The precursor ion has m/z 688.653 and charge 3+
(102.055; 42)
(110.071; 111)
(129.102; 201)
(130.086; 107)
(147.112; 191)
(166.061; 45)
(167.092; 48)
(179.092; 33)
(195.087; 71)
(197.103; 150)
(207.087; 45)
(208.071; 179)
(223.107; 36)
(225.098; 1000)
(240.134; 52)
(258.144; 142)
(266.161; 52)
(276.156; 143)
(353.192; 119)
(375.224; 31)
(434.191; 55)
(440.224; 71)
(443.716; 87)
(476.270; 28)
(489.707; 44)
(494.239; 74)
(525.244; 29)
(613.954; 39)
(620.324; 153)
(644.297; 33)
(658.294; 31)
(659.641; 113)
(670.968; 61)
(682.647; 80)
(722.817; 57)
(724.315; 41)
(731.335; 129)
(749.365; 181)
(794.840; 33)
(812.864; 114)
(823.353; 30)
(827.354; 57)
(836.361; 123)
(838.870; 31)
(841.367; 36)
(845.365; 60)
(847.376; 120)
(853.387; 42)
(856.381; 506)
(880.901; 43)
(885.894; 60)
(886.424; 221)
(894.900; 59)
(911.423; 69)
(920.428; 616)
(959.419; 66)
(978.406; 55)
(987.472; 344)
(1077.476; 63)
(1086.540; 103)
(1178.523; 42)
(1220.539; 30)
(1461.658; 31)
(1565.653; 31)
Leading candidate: SHKSYSC[Carbamidomethyl]QVTHEGSTVEK
Posterior probability: 99%
Could also be: none
Modified residues: carbamidomethylation on C7
Elemental formula: C85H134N26O32S
Theoretical neutral mass: 2062.9378 Da
Backbone bonds with an ion: 14 of 17
Protein match: Immunoglobulin lambda constant 3 (IGLC3, P0DOY3)
Species: Homo sapiens
Precursor neutral mass: 2062.937 Da
Annotated peaks: y1 147.112 | y2 276.156 | y3 375.224 | y4 476.270 | y6 620.324 | y7 749.365 | y8 886.424 | y8++ 443.716 | y9 987.472 | y9++ 494.239 | y10 1086.540 | y13 1461.658 | y13++ 731.335 | y14++ 812.864 | y15++ 856.381 | y16++ 920.428 | y16+++ 613.954 | y17+++ 659.641 | b2 225.098 | b3 353.192 | b4 440.224 | b8 978.406 | b8++ 489.707 | b9 1077.476 | b10 1178.523 | b11++ 658.294 | b12++ 722.817 | b14++ 794.840 | b15++ 845.365 | b16++ 894.900 | b17++ 959.419 | y1-H2O 129.102 | y1-NH3 130.086 | y2-H2O 258.144 | y15-H2O++ 847.376 | y16-H2O++ 911.423 | b2-H2O 207.087 | b15-H2O++ 836.361 | b16-H2O++ 885.894 | a2 197.103 | precursor-H2O+++ 682.647 | int HK 266.161 | E immonium 102.055 | H immonium 110.071

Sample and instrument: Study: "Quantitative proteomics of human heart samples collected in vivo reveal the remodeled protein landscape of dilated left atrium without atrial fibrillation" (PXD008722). Source species: Homo sapiens. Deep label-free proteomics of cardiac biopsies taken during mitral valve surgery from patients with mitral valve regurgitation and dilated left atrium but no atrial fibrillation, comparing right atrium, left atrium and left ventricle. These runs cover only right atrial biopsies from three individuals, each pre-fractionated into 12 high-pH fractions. Sample details: material: right atrium biopsy; clinical group: mitral valve regurgitation; fraction: 3. The proteins were cleaved with trypsin. These are HCD spectra acquired on Q Exactive.